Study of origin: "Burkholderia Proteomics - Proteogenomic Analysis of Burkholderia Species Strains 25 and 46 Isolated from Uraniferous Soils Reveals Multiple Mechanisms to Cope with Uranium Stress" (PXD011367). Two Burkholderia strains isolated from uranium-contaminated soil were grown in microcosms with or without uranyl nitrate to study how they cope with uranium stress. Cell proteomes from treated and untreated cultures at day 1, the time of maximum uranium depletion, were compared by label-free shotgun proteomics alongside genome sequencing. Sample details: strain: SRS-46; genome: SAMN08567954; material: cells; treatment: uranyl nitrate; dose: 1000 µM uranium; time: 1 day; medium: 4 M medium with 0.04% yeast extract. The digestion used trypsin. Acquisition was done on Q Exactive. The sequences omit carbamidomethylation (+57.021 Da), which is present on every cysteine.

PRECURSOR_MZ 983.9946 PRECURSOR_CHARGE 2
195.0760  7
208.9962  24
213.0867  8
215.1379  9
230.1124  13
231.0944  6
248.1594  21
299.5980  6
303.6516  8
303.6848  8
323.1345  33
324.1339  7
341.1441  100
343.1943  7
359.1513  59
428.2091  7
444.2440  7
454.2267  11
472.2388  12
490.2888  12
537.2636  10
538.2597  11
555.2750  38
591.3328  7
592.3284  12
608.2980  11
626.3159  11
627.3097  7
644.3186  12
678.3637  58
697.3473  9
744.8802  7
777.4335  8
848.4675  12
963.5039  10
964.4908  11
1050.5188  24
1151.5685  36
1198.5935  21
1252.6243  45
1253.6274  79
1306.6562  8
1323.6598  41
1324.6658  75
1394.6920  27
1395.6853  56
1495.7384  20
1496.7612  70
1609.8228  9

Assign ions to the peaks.
248.1594 (y2) | 490.2888 (y4) | 591.3328 (y5) | 678.3637 (y6) | 777.4335 (y7) | 848.4675 (y8) | 963.5039 (y9) | 1050.5188 (y10) | 1151.5685 (y11) | 1252.6243 (y12) | 1323.6598 (y13) | 1394.6920 (y14) | 1495.7384 (y15) | 231.0944 (b2) | 359.1513 (b3) | 472.2388 (b4) | 644.3186 (b6) | 213.0867 (b2-H2O) | 341.1441 (b3-H2O) | 454.2267 (b4-H2O) | 555.2750 (b5-H2O) | 626.3159 (b6-H2O) | 697.3473 (b7-H2O) | 444.2440 (a4) | 215.1379 (int LT) | 230.1124 (int TQ) | 343.1943 (int TQL)

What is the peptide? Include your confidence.
ETQLTAATTSDAVSTLETK
Certainty: 99%

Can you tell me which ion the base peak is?
What appears at m/z 341.1441 is b3-H2O, namely the first 3 residues (ETQ), charge 1+ after loss of water.

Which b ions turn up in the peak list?
b2, b3, b4 and b6.

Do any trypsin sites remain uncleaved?
The peptide contains none.